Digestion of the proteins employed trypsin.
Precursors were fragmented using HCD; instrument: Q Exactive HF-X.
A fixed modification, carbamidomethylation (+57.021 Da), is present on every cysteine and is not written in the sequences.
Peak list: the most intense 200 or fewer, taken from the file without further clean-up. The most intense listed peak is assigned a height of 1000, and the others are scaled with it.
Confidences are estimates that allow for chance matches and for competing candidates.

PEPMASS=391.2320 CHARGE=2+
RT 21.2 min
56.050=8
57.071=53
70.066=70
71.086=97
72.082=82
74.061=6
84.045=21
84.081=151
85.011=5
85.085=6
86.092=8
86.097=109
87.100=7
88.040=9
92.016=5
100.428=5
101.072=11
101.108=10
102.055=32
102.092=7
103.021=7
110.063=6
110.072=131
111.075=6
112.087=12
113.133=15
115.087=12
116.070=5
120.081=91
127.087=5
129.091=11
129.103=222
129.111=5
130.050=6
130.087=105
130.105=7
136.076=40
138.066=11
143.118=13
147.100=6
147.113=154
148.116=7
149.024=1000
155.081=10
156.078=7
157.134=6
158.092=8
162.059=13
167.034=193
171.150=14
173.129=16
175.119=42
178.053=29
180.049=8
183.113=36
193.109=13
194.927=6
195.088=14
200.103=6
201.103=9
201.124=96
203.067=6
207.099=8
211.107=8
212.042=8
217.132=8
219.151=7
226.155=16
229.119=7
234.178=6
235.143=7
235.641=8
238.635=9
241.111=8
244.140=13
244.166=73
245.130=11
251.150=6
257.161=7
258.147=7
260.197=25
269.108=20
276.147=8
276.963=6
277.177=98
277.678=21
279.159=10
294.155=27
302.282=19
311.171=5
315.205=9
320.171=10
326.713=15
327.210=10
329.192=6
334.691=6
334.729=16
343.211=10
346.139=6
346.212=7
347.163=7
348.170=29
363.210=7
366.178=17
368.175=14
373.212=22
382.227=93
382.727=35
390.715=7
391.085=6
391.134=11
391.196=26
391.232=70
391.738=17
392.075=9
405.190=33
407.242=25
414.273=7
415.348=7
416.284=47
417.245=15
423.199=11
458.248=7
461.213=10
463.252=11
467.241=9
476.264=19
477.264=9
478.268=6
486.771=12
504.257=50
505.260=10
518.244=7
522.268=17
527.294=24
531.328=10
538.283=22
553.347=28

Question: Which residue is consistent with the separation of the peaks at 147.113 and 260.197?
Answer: The residue mass of leucine or isoleucine (L/I) is 113.084, which matches the gap of 113.084.

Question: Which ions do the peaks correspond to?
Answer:
147.11  y1 +K
260.20  y2 +L
416.28  y4 +GV
553.35  y5 +H
277.18  y5^2
326.71  y6^2 +V
229.12  b2 +EV
366.18  b3 +H
423.20  b4 +G
522.27  b5 +V
129.10  y1-H2O
130.09  y1-NH3
211.11  b2-H2O
348.17  b3-H2O
405.19  b4-H2O
504.26  b5-H2O
102.06  a1
201.12  a2
382.23  p-H2O^2
391.23  p^2
294.16  VHG internal
407.24  HGVL internal
72.08  imm V
84.05  imm E-H2O
84.08  imm K-NH3
86.10  imm L/I
101.11  imm K
110.07  imm H
85.09  imm K-NH3+i
87.10  imm L/I+i
111.08  imm H+i
148.12  y1+i
277.68  y5^2+i
382.73  p-H2O^2+i
391.74  p^2+i
505.26  b5-H2O+i

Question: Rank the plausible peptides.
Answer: EVHGVLK, probability 99%

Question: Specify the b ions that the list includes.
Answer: b2, b3, b4 and b5.

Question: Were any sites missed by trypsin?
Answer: Zero.

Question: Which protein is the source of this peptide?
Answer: Sm-like protein LSm7 (Lsm7, D8LPU6), residues 32 to 38.

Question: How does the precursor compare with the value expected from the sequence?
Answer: The error is +0.1 ppm relative to the theoretical m/z of 391.2320.